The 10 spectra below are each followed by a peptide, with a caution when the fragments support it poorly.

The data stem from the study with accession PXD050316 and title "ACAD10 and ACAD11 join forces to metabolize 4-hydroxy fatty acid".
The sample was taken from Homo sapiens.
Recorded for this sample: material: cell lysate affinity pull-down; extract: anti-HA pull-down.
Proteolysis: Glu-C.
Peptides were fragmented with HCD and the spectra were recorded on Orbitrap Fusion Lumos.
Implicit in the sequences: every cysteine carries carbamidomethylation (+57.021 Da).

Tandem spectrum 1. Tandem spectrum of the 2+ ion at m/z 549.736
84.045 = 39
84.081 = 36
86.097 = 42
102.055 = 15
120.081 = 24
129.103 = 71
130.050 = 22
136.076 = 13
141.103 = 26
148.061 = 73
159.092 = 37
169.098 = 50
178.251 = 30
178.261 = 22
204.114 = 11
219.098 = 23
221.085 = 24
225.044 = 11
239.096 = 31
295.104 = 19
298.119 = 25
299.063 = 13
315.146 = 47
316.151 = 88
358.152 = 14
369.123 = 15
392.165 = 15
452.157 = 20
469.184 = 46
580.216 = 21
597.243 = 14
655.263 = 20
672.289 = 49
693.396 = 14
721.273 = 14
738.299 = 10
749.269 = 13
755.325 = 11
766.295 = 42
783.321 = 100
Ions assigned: none made
Ranked matches: no confident match

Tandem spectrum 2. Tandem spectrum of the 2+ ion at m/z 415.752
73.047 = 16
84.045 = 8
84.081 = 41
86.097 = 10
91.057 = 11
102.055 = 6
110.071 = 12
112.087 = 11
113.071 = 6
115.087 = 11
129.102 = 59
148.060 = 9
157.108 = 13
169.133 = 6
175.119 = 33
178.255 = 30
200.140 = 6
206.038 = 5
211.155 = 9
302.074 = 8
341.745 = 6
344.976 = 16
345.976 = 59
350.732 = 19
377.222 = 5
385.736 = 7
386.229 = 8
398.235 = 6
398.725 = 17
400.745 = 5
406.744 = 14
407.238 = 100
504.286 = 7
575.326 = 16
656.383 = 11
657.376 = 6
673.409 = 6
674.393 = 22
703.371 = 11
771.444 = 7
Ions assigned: {"Imm-K-17": 84.081, "Imm-R-17": 112.087, "y1-18": 157.108, "y1": 175.119, "precursor-18^2": 406.744, "precursor-17^2": 407.238, "y4": 504.286, "y5": 575.326, "b6": 656.383, "y6": 674.393}
Ranked matches:
- RVAKSNR - 0.90

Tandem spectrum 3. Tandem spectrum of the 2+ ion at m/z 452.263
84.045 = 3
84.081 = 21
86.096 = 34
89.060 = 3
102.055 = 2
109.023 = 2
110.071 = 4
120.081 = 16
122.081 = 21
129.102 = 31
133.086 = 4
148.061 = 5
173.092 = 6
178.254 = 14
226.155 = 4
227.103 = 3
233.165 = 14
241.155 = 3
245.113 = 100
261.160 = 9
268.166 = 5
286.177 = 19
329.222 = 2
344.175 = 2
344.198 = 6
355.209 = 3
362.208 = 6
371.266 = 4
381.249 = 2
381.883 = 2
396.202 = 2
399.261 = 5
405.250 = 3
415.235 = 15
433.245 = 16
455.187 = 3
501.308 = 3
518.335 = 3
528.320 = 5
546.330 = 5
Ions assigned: {"Imm-E-18": 84.045, "Imm-L/I": 86.096, "Imm-E": 102.055, "Imm-F": 120.081, "y1": 148.061, "int(TA)": 173.092, "y2-18": 227.103, "a2": 233.165, "y2": 245.113, "b2": 261.160, "int(ITA-18)": 268.166, "int(ITA)": 286.177, "b3-18": 344.198, "b3": 362.208, "int(ITAL)": 399.261, "a4": 405.250, "b4-18": 415.235, "b4": 433.245, "a5": 518.335, "b5-18": 528.320, "b5": 546.330}
Ranked matches:
- FITALIPE - 0.98

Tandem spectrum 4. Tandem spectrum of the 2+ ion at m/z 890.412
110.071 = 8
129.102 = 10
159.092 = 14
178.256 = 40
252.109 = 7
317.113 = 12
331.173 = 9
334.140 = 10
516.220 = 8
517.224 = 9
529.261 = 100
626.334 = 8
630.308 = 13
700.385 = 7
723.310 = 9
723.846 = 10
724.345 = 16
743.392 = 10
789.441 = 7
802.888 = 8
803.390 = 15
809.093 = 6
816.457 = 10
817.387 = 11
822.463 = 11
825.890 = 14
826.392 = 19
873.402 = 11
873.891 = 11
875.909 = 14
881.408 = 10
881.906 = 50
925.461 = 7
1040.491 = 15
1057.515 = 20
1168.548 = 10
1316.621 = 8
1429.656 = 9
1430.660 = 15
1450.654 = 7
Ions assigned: none made
Ranked matches: no peptide assigned

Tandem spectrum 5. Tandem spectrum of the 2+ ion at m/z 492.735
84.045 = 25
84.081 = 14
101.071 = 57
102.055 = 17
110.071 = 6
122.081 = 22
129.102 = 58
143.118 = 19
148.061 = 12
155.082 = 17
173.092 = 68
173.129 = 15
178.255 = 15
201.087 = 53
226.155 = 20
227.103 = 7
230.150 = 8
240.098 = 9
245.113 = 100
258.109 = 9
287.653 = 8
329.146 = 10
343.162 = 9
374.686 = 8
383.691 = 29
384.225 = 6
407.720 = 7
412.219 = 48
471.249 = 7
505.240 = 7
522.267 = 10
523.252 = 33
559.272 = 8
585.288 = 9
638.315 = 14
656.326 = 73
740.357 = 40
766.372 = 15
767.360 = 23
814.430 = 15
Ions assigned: {"Imm-E-18": 84.045, "Imm-K-17": 84.081, "Imm-Q": 101.071, "Imm-E": 102.055, "y1": 148.061, "a2": 173.092, "b2": 201.087, "int(PK)": 226.155, "y2-18": 227.103, "int(EQ-18)": 240.098, "y2": 245.113, "int(EQ)": 258.109, "b3": 329.146, "y7-18^2": 383.691, "int(PKGE)": 412.219, "y5": 559.272, "y6-18": 638.315, "y6": 656.326, "b7": 740.357, "y7-18": 766.372, "y7-17": 767.360}
Ranked matches:
- AEQPKGEPE - 0.90

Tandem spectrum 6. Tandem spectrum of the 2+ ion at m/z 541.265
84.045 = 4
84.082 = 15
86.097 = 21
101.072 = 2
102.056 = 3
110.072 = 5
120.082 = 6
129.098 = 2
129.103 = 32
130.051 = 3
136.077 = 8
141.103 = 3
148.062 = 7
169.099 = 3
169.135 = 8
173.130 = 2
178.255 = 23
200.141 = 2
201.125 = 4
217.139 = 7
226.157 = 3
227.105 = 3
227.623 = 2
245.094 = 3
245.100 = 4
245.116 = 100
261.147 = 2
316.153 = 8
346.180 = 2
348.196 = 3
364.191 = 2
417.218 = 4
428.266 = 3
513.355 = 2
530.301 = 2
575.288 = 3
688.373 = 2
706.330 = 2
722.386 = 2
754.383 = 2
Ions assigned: {"Imm-E-18": 84.045, "Imm-L/I": 86.097, "Imm-E": 102.056, "y1-18": 130.051, "Imm-Y": 136.077, "int(AP-28)": 141.103, "y1": 148.062, "int(AP)": 169.099, "int(SL-28)": 173.130, "int(SL)": 201.125, "a2": 217.139, "y2-18": 227.105, "y2": 245.116, "y3": 316.153}
Ranked matches:
- LMGTSLYAPE - 0.30

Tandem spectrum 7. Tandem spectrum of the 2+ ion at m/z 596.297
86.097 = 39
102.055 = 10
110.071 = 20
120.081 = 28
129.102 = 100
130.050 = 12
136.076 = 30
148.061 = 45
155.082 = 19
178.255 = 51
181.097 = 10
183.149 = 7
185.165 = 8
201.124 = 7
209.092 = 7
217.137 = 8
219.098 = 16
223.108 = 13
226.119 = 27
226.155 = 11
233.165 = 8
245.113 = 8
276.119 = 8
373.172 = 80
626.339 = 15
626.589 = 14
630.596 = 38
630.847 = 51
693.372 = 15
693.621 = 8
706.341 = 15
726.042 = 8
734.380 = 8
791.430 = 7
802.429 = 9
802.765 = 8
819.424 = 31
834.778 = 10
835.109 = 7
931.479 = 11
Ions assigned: {"Imm-L/I": 86.097, "Imm-E": 102.055, "y1-18": 130.050, "Imm-Y": 136.076, "y1": 148.061, "a2": 201.124, "y2": 219.098, "int(PGA)": 226.119, "y3": 276.119, "y4": 373.172, "b6": 706.341, "a7": 791.430, "b7": 819.424}
Ranked matches:
- LDAKDYIPGAE - 0.95

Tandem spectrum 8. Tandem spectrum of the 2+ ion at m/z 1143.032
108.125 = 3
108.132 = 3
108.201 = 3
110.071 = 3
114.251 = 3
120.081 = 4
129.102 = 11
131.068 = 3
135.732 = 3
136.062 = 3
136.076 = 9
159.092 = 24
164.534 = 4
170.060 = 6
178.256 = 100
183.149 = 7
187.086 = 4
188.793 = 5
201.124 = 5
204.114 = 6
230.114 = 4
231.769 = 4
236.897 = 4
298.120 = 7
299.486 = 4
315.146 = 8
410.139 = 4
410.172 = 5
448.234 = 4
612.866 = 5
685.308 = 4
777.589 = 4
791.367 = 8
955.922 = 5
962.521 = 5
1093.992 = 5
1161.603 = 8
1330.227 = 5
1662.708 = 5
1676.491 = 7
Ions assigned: none made
Ranked matches: no confident match

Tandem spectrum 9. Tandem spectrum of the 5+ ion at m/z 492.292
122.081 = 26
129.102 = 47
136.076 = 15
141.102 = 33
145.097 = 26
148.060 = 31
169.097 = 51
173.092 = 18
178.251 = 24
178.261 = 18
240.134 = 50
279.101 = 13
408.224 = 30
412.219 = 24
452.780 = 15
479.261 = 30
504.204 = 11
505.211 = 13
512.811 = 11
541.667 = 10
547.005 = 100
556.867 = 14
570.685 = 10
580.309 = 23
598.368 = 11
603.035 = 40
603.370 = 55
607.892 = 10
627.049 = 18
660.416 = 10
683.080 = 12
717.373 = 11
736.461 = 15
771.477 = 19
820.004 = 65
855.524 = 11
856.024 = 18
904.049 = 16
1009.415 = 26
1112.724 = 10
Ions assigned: none made
Ranked matches: no confident match

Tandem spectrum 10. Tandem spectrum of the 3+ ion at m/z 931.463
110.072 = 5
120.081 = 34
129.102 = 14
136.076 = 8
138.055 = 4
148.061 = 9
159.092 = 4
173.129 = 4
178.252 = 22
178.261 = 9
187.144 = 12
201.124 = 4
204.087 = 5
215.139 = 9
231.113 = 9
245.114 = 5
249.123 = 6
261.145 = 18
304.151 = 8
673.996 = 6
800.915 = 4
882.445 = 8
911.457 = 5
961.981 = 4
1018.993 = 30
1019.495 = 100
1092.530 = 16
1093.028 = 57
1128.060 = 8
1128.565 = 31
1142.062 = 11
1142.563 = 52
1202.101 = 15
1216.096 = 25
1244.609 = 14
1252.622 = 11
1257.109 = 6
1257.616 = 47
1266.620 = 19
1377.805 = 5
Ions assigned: none made
Ranked matches: no peptide assigned